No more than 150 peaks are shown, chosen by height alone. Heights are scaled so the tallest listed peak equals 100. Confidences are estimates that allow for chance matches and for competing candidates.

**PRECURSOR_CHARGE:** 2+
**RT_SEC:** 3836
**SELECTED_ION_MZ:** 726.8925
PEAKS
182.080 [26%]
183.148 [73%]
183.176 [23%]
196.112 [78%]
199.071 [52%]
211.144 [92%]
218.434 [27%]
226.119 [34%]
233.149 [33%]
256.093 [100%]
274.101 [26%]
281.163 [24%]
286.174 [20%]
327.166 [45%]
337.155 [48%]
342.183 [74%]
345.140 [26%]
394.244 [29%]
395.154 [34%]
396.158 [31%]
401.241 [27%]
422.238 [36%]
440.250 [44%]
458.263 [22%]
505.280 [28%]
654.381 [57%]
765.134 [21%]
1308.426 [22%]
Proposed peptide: DTGAPIMIPVGPATL
Est. probability: 90%
Elemental formula: C65H109N15O20S
Precursor mass error: +0.7 ppm
Cleavages seen: 6 of 14
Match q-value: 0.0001
Precursor neutral mass: 1451.770 Da
Termini: one end was not made by the enzyme
Annotated peaks: 256.093 -> b3-H2O, 342.183 -> internal-PIM, 654.381 -> y7, 199.071 -> b2-H2O, 327.166 -> internal-TGAP, 440.250 -> y5-H2O, 422.238 -> internal-PVGPA, 226.119 -> internal-GAP, 233.149 -> y2, 401.241 -> y4, 274.101 -> b3, 345.140 -> b4, 458.263 -> y5, 286.174 -> y3-H2O

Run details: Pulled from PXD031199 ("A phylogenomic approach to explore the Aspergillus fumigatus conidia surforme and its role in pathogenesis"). Sample conditions: material: conidial surface peptides (trypsin shaving); medium: potato dextrose agar. Enzyme used for proteolysis: trypsin. Measurements were performed with Q Exactive HF as the instrument.